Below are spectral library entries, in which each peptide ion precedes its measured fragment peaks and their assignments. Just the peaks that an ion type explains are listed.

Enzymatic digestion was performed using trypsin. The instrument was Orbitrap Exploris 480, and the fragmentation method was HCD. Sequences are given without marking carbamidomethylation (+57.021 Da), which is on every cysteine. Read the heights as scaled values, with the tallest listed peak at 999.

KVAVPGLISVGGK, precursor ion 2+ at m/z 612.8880
129.1010 438 y1-H2O
130.0851 47 y1-NH3
147.1115 135 y1
186.1226 44 y2-H2O
228.1698 39 b2
261.1551 39 y3
282.1779 43 b3-NH3
370.2779 103 a4
381.2466 48 b4-NH3
398.2731 90 b4
414.2503 62 y9 2+
447.2492 67 y5
712.4318 210 y8-H2O
827.4907 999 y9
926.5493 44 y10
Probability: 0.99